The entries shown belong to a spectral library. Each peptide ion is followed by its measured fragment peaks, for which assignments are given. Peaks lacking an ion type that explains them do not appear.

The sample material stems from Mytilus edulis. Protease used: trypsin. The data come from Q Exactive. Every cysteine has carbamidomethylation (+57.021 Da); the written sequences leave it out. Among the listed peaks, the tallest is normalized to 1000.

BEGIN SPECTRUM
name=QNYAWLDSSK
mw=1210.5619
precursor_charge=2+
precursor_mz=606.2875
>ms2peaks
84.045:288 "imm Q-NH3"
84.081:260 "imm K-NH3"
86.097:604 "imm L/I"
101.071:172 "a1"
129.102:343 "y1-H2O"
130.086:179 "y1-NH3"
136.075:1000 "imm Y"
147.112:241 "y1"
159.091:306 "imm W"
216.133:58 "y2-H2O"
225.098:179 "b2-H2O"
226.081:174 "b2-NH3"
234.144:137 "y2"
243.108:134 "b2"
258.122:87 "int. AW"
321.176:375 "y3"
388.162:87 "b3-H2O"
389.144:257 "b3-NH3"
415.197:44 "int. WLD"
418.190:53 "y4-H2O"
421.184:47 "int. YAW"
436.202:355 "y4"
459.196:94 "b4-H2O"
460.180:89 "b4-NH3"
549.286:411 "y5"
597.278:141 "precursor-H2O++"
645.274:64 "b5-H2O"
646.266:42 "b5-NH3"
735.364:418 "y6"
806.402:272 "y7"
969.471:146 "y8"
END SPECTRUM
Probability correct: 99%

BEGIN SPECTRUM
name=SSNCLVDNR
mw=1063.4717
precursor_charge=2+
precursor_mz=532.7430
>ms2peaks
86.097:686 "imm L/I"
87.055:335 "imm N"
88.040:33 "imm D"
112.087:28 "imm R-NH3"
133.043:87 "imm C(cam)"
147.076:238 "a2"
157.060:57 "b2-H2O"
158.092:27 "y1-NH3"
175.070:141 "b2"
175.119:146 "y1"
202.082:62 "int. SN"
246.126:63 "int. CL-CO"
247.085:26 "int. NC-CO"
252.132:32 "y4++"
271.102:72 "b3-H2O"
272.134:152 "y2-NH3"
274.121:57 "int. CL"
275.081:134 "int. NC"
289.113:29 "b3"
289.161:1000 "y2"
387.159:33 "y3-NH3"
388.162:66 "int. NCL"
404.188:379 "y3"
449.143:56 "b4"
486.232:34 "y4-NH3"
503.256:695 "y4"
599.310:25 "y5-NH3"
616.341:508 "y5"
759.341:61 "y6-NH3"
776.372:437 "y6"
873.384:102 "y7-NH3"
890.413:198 "y7"
END SPECTRUM
Probability correct: 99%

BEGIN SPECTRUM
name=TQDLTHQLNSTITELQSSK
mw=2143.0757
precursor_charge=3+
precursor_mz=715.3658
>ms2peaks
187.143:105 "int. LT-CO"
197.128:114 "int. LT-H2O"
201.123:255 "int. DL-CO"
213.086:55 "b2-NH3"
215.139:132 "int. LT"
228.134:89 "int. LN"
229.118:121 "int. DL"
230.112:252 "b2"
231.097:101 "int. TE"
242.149:146 "int. QL"
243.133:102 "int. EL"
266.123:55 "int. HQ"
321.175:263 "y3"
345.139:155 "b3"
432.206:159 "y4-NH3"
449.232:149 "y4"
526.266:120 "b9++"
562.319:287 "y5"
691.360:295 "y6"
792.408:1000 "y7"
824.388:149 "b7"
905.493:347 "y8"
937.468:136 "b8"
1006.534:156 "y9"
1051.510:131 "b9"
1093.557:127 "y10"
1207.607:153 "y11"
1448.765:55 "y13"
END SPECTRUM
Probability correct: 99%